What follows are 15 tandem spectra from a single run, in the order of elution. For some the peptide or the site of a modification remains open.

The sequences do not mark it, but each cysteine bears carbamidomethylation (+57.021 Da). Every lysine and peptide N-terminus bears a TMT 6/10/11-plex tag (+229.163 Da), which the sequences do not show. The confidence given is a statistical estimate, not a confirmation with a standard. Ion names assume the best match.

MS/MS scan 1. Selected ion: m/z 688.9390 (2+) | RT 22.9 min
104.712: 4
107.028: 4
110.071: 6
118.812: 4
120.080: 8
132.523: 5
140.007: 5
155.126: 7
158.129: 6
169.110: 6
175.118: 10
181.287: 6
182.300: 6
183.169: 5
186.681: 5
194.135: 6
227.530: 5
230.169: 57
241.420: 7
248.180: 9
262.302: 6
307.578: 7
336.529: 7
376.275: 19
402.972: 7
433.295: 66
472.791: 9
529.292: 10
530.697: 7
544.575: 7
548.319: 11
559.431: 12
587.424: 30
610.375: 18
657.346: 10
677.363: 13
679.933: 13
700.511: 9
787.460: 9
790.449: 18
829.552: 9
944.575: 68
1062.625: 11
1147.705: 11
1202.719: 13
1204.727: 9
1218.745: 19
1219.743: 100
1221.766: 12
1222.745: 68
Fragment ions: none made
Top hit: unidentified

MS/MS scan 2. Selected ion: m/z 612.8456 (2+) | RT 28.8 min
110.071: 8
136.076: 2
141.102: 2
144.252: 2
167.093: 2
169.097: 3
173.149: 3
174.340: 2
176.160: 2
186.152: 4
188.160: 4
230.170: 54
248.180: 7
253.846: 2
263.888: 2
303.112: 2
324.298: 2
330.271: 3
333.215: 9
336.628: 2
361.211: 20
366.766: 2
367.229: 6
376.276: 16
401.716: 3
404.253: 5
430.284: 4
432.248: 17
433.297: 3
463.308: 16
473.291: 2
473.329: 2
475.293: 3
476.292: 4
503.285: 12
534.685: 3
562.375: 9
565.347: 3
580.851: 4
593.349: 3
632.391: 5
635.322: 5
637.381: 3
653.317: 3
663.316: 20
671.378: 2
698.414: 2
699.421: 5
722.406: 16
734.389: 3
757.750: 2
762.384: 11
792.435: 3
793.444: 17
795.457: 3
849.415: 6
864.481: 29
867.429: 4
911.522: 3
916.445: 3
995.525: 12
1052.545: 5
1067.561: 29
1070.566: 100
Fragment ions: none made
Top hit: unidentified

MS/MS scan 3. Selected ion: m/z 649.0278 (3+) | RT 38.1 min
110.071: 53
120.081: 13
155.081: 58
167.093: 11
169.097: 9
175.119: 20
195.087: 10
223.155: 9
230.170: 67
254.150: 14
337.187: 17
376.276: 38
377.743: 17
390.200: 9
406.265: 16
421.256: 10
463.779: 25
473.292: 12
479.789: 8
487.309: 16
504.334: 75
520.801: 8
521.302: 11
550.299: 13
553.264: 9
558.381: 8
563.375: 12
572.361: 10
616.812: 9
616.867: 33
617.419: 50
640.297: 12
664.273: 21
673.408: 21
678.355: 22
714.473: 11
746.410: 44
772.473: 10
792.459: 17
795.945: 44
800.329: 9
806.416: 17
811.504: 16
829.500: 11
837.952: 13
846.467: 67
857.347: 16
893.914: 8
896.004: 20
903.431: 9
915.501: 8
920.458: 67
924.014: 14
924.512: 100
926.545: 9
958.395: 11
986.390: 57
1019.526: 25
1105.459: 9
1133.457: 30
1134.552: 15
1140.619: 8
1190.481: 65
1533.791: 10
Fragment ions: none made
Top hit: not identified
Some peaks fit a peptide that may have been co-isolated: CYSCGEFGHIQK (3+), giving y1 376.276, y2 504.334, b2 553.264, y3 617.419, b3 640.297, b4 800.329, y5 811.504, b5 857.347, b6 986.390, b7 1133.457, b8 1190.481

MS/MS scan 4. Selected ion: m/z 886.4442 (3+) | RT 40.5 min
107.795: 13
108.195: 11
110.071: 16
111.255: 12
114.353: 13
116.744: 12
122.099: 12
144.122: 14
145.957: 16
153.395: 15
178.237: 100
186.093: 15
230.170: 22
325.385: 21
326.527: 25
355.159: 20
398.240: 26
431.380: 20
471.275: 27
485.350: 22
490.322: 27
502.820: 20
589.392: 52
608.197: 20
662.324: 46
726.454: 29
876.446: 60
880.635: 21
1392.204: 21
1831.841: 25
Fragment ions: {"y5": 876.446, "b2 +FL": 490.322, "b3 +V": 589.392, "b4 +H": 726.454, "b6^2+ +SQ": 471.275, "b5-H2O^2+": 398.240, "int PQE": 355.159, "Imm-H": 110.071, "intact tag": 230.170}
Top hit: FLVHSQQPCPQETPDCQK, 90%
Modifications: only the fixed ones; Elemental formula: C109[13C]8H183N29[15N]2O35S2; Order not fixed by the main ion series: F1-L2, S5-Q6, Q7-T13, P14-K18

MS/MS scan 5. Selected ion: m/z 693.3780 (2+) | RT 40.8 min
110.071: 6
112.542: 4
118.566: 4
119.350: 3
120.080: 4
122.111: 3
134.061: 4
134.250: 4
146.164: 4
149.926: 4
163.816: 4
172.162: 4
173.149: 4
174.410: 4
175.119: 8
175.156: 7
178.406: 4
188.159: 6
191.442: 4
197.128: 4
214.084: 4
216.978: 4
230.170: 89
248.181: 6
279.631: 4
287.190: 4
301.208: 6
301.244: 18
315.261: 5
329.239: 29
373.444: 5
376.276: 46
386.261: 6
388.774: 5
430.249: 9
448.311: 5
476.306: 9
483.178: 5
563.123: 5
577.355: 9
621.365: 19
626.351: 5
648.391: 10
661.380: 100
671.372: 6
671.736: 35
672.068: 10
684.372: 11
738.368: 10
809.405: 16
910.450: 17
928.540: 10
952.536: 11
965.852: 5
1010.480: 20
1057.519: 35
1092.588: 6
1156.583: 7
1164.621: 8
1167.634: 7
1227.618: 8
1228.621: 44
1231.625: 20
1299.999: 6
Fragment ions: none made
Top hit: unidentified

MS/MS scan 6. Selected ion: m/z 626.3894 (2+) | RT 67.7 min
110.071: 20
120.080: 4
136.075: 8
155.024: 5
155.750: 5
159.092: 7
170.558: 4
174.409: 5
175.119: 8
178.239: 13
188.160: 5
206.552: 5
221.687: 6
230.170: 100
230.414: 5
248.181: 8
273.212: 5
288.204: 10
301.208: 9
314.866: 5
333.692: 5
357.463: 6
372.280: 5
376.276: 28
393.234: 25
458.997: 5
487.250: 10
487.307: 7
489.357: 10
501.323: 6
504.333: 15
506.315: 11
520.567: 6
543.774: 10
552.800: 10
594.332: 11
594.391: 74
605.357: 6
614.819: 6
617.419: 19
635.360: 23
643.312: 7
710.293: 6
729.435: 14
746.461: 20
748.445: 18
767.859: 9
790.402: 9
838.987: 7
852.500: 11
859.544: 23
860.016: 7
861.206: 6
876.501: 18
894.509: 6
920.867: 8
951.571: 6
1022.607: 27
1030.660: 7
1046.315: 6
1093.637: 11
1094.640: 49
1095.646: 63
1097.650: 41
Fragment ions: none made
Top hit: no reliable match

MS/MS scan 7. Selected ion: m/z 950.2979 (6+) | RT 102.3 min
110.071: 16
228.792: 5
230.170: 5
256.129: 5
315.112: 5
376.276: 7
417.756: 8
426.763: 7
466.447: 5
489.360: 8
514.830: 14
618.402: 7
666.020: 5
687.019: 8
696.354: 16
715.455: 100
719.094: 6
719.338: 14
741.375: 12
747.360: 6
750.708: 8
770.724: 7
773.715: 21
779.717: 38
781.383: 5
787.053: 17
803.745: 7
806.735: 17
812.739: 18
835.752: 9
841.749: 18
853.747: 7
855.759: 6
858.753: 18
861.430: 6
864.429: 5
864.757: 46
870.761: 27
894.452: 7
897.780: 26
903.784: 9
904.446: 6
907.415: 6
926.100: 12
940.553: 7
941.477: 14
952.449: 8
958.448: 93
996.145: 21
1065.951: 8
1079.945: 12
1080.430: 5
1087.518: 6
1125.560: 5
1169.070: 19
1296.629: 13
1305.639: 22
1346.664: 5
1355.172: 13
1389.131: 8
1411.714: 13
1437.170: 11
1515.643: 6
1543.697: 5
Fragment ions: none made
Top hit: no reliable match

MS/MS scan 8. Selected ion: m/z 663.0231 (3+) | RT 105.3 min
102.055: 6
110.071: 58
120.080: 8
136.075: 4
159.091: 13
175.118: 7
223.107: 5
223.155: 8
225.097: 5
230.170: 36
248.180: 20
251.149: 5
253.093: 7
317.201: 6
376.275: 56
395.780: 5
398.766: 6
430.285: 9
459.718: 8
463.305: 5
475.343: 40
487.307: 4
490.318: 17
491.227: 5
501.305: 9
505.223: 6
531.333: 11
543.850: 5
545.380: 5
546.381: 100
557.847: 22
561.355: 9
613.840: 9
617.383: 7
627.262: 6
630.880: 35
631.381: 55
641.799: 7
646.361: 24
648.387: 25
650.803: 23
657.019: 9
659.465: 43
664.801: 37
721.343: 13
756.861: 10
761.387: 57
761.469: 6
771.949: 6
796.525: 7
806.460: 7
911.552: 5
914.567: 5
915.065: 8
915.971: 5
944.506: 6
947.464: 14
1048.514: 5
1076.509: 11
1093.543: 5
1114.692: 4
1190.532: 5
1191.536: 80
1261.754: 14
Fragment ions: none made
Top hit: no confident match

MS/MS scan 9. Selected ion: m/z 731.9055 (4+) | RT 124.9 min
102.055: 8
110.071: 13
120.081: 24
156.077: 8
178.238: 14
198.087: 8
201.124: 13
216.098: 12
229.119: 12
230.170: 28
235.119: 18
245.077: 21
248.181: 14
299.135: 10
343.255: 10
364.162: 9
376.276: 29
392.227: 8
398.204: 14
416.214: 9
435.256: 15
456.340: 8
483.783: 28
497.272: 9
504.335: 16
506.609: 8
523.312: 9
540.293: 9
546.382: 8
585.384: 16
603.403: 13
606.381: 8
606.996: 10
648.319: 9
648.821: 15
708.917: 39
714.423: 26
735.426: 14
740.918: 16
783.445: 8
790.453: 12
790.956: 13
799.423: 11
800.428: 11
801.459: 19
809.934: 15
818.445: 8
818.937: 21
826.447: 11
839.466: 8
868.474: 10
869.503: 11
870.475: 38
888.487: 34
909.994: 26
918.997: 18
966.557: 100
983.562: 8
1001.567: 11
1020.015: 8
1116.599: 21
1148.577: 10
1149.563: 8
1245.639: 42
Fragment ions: none made
Top hit: unknown
Some peaks fit a peptide that may have been co-isolated: LIEESSIDEVVVTNTVPHEVQK (4+), giving y1 376.276, b2 456.340, y2 504.335, b3 585.384, y3 603.403, b4 714.423, b5 801.459, y5 869.503, b6 888.487, y6 966.557, b7 1001.567, b8 1116.599, b9 1245.639

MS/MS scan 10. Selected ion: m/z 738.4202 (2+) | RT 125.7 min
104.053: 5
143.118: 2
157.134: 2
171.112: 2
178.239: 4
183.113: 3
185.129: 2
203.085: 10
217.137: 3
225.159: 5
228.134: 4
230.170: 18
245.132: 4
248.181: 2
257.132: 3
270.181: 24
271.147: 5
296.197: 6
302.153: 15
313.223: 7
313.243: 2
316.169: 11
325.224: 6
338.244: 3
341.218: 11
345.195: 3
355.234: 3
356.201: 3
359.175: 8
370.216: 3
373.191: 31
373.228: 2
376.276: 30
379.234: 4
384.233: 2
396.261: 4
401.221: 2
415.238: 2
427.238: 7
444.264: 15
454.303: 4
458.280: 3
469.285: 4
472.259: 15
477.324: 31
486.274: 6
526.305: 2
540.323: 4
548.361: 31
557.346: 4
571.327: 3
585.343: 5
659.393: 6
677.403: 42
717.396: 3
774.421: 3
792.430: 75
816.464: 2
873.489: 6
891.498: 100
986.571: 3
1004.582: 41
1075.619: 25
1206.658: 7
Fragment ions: none made
Top hit: not identified

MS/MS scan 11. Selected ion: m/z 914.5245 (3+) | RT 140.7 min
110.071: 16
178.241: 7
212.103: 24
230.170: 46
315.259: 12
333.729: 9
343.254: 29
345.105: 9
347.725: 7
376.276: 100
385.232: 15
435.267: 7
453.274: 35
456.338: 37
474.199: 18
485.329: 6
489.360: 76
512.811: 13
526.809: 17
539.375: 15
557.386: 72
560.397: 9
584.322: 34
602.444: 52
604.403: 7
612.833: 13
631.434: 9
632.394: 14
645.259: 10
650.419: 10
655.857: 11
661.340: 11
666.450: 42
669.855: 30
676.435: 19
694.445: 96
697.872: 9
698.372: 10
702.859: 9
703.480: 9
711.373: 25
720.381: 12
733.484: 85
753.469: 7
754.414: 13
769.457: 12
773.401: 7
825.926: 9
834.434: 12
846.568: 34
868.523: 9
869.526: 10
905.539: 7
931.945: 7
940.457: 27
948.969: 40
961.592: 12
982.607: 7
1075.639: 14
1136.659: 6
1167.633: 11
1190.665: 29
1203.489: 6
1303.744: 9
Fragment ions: none made
Top hit: unknown

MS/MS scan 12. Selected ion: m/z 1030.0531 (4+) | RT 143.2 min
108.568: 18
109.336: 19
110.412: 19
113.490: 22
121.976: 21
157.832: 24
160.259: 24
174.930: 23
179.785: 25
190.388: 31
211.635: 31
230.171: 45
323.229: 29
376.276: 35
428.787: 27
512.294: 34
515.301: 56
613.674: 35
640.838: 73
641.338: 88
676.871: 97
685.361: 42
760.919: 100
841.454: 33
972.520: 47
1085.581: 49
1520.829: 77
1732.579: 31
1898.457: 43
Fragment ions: none made
Top hit: unidentified

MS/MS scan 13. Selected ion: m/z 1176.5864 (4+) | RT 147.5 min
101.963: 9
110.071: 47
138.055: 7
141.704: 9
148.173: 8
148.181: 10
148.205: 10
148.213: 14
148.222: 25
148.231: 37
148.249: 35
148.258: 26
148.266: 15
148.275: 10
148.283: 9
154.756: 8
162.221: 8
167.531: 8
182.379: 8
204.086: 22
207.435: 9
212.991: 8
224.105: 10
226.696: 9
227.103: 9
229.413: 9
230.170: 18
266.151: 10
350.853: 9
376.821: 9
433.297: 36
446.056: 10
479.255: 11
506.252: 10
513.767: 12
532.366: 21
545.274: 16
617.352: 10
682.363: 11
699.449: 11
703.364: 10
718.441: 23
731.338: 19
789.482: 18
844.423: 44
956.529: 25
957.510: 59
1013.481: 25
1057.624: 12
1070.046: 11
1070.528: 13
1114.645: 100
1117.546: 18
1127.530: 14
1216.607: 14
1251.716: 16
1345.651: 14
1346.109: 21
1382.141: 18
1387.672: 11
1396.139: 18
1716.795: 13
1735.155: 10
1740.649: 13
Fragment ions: none made
Top hit: no reliable match

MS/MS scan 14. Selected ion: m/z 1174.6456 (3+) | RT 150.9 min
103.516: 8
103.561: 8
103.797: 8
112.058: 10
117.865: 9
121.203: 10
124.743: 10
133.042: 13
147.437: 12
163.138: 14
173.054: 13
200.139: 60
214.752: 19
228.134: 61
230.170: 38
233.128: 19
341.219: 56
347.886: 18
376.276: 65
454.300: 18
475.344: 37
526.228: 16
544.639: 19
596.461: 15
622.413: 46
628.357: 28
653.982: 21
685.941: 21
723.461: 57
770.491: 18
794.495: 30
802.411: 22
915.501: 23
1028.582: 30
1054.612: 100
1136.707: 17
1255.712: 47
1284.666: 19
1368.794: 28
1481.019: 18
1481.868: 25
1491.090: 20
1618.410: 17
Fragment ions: none made
Top hit: unidentified

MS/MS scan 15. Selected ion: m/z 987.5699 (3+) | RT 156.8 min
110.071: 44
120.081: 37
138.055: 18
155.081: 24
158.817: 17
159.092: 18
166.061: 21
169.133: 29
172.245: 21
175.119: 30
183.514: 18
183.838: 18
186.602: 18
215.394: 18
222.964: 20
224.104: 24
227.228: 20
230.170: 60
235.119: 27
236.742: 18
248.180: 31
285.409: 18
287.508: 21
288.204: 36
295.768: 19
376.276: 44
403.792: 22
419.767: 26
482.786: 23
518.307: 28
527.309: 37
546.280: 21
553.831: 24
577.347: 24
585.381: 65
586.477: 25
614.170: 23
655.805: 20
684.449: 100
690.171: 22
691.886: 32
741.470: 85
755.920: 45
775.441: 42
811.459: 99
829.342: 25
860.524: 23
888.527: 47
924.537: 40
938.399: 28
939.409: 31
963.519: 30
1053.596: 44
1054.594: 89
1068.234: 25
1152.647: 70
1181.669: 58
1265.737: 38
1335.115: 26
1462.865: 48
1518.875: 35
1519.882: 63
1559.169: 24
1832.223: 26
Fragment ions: none made
Top hit: no confident match
Some peaks fit a peptide that may have been co-isolated: LIEVGPSGAQFLGPVIVEIPHFAALR (3+), giving y1 175.119, y2 288.204, y5 577.347, b3 585.381, b4 684.449, b5 741.470, y7 811.459, y8 924.537, y10 1152.647, b10 1181.669, y11 1265.737, y14 1518.875

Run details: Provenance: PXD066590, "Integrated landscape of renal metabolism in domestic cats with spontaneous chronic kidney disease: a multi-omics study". The sample material stems from Felis catus. The sample: material: kidney medulla. Proteins were digested with trypsin. Instrument for these spectra: Orbitrap Fusion Lumos.